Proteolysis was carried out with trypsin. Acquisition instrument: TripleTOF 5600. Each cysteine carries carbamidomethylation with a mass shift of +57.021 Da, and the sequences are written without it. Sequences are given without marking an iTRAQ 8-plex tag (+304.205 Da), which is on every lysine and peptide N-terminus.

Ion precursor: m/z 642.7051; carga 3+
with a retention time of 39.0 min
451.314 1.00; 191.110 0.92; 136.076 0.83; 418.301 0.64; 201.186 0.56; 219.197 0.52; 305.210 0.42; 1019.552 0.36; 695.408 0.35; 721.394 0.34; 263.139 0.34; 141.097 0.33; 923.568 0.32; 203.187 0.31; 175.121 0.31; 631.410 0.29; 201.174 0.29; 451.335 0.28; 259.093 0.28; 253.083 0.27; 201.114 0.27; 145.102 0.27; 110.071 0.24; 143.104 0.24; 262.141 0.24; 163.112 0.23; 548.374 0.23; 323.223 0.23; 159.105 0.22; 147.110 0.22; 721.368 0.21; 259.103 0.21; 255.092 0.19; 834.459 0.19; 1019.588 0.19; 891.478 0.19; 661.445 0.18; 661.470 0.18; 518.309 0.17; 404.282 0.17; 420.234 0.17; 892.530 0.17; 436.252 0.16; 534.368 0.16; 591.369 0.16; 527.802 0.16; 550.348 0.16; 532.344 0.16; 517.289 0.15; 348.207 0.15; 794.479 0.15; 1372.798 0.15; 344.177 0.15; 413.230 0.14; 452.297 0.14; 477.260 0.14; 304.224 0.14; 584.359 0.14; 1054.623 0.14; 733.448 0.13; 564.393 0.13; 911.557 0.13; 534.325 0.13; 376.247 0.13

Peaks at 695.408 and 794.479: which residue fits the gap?
With a residue mass of 99.068, valine (V) matches the gap of 99.071.

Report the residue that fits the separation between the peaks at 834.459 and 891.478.
For a gap of 57.019, the match is glycine (G), with residue mass 57.021.

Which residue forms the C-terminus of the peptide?
That is lysine (K).

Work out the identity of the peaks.
m/z 451.314: y1
m/z 695.408: y3
m/z 348.207: y3^2
m/z 794.479: y4
m/z 518.309: y6^2
m/z 418.301: b1
m/z 721.394: b4
m/z 834.459: b5
m/z 891.478: b6
m/z 1019.552: b7
m/z 631.410: y3-64

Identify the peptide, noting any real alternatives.
1) LMGDLGQIVPM[Oxidation]K - 0.99

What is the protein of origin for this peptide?
NAD-dependent epimerase/dehydratase domain-containing protein (Ahy_B02g058827, A0A445AFH3), residues 106 to 117.